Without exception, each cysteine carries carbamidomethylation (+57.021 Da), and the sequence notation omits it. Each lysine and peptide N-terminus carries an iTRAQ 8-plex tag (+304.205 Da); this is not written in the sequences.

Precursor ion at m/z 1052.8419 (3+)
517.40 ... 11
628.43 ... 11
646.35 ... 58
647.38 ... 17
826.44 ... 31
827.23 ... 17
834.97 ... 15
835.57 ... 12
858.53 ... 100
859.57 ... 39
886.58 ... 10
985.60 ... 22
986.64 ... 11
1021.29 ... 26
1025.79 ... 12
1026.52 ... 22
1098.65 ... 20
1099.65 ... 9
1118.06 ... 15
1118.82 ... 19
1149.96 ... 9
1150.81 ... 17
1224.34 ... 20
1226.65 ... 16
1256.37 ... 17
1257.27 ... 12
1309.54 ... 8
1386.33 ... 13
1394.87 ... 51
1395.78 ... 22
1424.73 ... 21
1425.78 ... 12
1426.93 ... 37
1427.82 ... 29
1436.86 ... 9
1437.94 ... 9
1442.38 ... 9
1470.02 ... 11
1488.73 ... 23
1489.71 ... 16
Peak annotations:
517.40 → y4
646.35 → y5
858.53 → y7
834.97 → y11++
886.58 → b5
985.60 → b6
1098.65 → b7
1226.65 → b8
1488.73 → b10
1256.37 → b16++
1442.38 → b19++
628.43 → y5-H2O
1436.86 → y9-NH3
1021.29 → y14-H2O++
647.38 → y5 isotope
859.57 → y7 isotope
986.64 → b6 isotope
1099.65 → b7 isotope
1437.94 → y9-NH3 isotope
1489.71 → b10 isotope
Sequence: NGSYCVLQM[+15.9949]DQSYKPDENEVR
Confidence: strong
PTMs: oxidation on M9 | Formula: C119[13C]14H210N36[15N]2O46S2 | Calculated mass: 3155.5113 Da | Error: -2.4 ppm | Matched intensity: 53% | Bond coverage: 9 of 20 | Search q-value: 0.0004 | Measured neutral mass: 3155.504 Da

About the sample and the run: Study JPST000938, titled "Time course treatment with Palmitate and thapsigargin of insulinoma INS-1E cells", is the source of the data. The analysed material came from Rattus rattus. Rat INS-1E insulinoma cells were treated with palmitate or thapsigargin over a time course (0, 4, 16, 24 h) in biological duplicate, each set labelled with iTRAQ 8-plex. The study maps the beta-cell proteome response to lipotoxicity and ER stress. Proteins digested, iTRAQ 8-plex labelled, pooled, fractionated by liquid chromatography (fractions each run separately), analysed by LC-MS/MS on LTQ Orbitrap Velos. The sample: material: INS-1E insulinoma cells; strain: INS-1E. Digested with trypsin. Fragmentation by CID; spectra measured on LTQ Orbitrap Velos. Fragment m/z values are accurate only to about 0.5.